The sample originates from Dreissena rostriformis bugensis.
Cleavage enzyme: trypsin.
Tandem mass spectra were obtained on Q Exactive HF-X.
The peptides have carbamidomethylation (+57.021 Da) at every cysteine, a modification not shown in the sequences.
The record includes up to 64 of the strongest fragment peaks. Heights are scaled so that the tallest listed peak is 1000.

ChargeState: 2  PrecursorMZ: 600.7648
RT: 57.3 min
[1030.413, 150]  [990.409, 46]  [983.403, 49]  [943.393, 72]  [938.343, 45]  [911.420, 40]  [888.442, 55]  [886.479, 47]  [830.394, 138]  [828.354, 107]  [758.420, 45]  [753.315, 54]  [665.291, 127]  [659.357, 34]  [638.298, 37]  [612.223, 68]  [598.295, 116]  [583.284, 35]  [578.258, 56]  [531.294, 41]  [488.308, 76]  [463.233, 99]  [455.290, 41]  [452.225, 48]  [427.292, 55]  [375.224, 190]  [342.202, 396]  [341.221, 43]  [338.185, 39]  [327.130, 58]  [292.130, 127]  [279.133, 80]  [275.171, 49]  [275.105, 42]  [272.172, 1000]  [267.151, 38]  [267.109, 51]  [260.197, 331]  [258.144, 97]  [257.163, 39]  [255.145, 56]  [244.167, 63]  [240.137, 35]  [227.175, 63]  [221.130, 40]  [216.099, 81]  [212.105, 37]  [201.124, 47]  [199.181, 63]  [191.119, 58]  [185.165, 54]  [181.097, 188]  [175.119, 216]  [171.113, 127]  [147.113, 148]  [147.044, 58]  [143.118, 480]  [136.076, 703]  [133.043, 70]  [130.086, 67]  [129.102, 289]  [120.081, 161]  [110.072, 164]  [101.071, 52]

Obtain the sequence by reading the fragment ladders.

In neutral form, the 2+ precursor at m/z 600.7648 has a mass of 1199.515 Da.

The y series goes from the C-terminus, and its starting value is water plus a proton (19.018):
y1 147.113: +128.095 = K
y2 275.171: +128.058 = Q
y4 463.233: +188.062 = a gap that may be G + M, or S + T (this step gives no order)
y5 578.258: +115.025 = D
y6 665.291: +87.033 = S
y7 828.354: +163.063 = Y
y9 1030.413: +202.059 = a gap that may be A + M, or D + S (this step gives no order)
Between the last y ion and the whole peptide (MH+): 170.11 = a gap that may be A + V, or G + L/I (this step gives no order)

The b ions, taken from the N-terminus, build up from a proton (1.007):
b2 171.113: +170.106 = a gap that may be A + V, or G + L/I (this step gives no order)
b3 258.144: +87.031 = S

From b 258.144, y 828.354 and the neutral mass: 115.03 = D

Result: (170.106 Da)SDYSD(188.062 Da)QK, incomplete where a mass is shown.

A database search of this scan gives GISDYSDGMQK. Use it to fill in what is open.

170.106 Da is GI, whose residues add up to 170.106.
188.062 Da is GM, whose residues add up to 188.062.
Its calculated mass is 1199.513 Da, and the precursor gives 1199.515.

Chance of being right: 0.99
Assigned peaks: 101.071 = immonium Q, 129.102 = y1-H2O, 130.086 = y1-NH3, 136.076 = immonium Y, 143.118 = a2, 147.113 = y1, 171.113 = b2, 240.137 = b3-H2O, 257.163 = y2-H2O, 258.144 = b3, 275.171 = y2, 463.233 = y4, 578.258 = y5, 665.291 = y6, 828.354 = y7, 1030.413 = y9